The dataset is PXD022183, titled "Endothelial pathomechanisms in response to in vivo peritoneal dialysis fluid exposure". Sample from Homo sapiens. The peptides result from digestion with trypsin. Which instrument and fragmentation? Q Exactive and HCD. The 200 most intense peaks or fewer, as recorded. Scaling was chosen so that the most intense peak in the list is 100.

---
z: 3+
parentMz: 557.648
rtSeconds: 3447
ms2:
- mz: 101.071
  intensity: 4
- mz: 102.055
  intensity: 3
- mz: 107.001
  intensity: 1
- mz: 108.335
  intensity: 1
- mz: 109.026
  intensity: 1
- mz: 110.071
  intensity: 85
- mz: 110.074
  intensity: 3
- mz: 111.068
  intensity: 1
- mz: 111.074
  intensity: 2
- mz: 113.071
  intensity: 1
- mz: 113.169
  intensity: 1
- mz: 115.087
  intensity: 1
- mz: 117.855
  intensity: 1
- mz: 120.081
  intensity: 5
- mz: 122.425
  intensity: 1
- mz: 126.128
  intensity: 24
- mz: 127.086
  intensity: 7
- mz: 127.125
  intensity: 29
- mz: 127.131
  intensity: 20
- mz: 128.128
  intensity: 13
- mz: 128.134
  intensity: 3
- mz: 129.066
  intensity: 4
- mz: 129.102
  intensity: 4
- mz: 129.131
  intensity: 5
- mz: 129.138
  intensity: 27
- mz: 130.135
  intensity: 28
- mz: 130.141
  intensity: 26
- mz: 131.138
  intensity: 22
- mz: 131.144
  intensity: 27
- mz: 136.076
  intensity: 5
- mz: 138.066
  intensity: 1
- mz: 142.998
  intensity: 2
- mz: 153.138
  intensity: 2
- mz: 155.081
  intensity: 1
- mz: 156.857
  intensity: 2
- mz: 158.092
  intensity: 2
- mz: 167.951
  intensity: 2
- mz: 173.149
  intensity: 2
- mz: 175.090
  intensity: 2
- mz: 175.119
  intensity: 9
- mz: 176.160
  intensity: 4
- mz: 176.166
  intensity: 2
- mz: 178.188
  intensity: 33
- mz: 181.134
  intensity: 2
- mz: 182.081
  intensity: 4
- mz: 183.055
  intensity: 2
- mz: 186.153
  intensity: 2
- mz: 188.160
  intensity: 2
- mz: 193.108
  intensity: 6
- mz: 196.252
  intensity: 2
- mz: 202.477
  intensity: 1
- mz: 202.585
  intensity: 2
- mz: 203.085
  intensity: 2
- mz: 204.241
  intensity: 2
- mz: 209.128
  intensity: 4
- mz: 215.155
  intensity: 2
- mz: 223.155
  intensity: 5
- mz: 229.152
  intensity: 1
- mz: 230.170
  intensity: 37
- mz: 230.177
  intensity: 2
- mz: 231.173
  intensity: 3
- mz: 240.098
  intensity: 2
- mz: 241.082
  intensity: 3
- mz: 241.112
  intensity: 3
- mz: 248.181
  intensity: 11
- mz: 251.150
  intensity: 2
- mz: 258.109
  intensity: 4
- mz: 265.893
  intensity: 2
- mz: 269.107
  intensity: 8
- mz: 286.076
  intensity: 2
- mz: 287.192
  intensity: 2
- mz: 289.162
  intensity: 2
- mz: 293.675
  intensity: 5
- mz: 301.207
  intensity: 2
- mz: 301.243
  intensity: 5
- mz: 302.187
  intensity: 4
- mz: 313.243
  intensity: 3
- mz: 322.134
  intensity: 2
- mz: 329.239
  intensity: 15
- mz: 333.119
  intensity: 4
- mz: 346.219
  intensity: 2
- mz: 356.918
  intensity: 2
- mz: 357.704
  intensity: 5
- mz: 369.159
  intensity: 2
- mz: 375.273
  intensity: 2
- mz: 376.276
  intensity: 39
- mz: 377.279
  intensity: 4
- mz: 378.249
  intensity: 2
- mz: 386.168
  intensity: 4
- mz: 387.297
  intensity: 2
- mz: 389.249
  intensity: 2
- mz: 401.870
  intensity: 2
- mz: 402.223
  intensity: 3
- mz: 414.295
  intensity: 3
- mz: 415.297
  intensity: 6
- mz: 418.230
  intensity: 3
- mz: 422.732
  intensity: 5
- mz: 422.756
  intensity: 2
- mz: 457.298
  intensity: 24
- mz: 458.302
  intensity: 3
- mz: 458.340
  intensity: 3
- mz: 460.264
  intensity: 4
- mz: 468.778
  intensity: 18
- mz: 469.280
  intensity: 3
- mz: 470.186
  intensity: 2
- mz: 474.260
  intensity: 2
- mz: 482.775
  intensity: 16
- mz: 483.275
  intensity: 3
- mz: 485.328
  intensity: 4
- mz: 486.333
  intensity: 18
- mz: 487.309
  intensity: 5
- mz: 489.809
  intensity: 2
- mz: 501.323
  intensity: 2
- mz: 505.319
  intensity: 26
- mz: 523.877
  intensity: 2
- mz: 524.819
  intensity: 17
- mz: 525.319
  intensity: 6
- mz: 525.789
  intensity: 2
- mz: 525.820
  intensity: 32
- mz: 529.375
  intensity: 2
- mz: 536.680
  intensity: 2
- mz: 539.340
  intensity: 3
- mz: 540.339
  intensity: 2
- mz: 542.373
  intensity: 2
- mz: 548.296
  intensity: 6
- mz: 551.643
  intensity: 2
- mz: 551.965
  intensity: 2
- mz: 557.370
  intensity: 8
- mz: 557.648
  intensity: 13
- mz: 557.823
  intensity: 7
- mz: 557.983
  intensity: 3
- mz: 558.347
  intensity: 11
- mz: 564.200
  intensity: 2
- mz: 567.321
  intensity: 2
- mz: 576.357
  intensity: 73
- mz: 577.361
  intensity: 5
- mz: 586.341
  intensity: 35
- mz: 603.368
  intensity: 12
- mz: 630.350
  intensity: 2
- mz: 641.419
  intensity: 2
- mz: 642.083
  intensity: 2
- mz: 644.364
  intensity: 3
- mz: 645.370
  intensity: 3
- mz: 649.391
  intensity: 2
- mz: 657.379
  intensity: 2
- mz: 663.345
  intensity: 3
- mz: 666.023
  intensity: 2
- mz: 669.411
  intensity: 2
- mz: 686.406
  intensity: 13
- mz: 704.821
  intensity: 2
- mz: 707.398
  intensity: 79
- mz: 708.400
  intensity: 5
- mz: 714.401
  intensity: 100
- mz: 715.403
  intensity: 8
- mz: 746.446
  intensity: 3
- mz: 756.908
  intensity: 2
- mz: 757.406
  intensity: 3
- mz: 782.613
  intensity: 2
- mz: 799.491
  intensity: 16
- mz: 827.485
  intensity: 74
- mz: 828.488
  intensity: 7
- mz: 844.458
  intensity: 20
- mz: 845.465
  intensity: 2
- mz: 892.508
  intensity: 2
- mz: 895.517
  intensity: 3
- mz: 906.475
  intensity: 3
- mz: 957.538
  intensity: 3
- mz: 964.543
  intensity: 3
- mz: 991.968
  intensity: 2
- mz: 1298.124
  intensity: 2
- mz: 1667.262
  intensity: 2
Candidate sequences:
1. (+229.16)-VQEQLHMAEK(+229.16) [0.99]
Modified residues: a TMT 6/10/11-plex tag on the N-terminus and a TMT 6/10/11-plex tag on K10
Cleavages seen: 9 of 9
From protein: Leucine zipper transcription factor-like protein 1 (LZTFL1, Q9NQ48)
Protein's organism: Homo sapiens
Observed mass: 1669.922 Da
Residues whose order the peaks leave open: none
Annotated peaks: 101.071 [Imm-Q], 102.055 [Imm-E], 110.071 [Imm-H], 111.074 [Imm-H M+1], 126.128 [reporter], 127.125 [reporter], 127.131 [reporter], 128.128 [reporter], 128.134 [reporter], 129.131 [reporter], 129.138 [reporter], 130.135 [reporter], 130.141 [reporter], 131.138 [reporter], 131.144 [reporter], 175.090 [int. MA-CO], 203.085 [int. MA], 223.155 [int. LH-CO], 230.170 [tag ion], 231.173 [tag ion M+1], 240.098 [int. QE-H2O], 241.112 [int. HM-CO], 251.150 [int. LH], 258.109 [int. QE], 269.107 [int. HM], 301.243 [a1], 329.239 [b1], 376.276 [y1], 377.279 [y1 M+1], 386.168 [int. QEQ], 422.732 [y5²⁺], 457.298 [b2], 458.302 [b2 M+1], 474.260 [b6-NH3²⁺], 482.775 [b6²⁺], 483.275 [b6²⁺ M+1], 487.309 [y2-H2O], 505.319 [y2], 548.296 [b7²⁺], 551.643 [precursor-H2O³⁺], 557.648 [precursor³⁺], 557.983 [precursor³⁺ M+1], 558.347 [y3-H2O], 576.357 [y3], 577.361 [y3 M+1], 586.341 [b3], 663.345 [y9-NH3²⁺], 686.406 [a4], 707.398 [y4], 708.400 [y4 M+1], 714.401 [b4], 715.403 [b4 M+1], 799.491 [a5], 827.485 [b5], 828.488 [b5 M+1], 844.458 [y5], 845.465 [y5 M+1], 957.538 [y6], 964.543 [b6]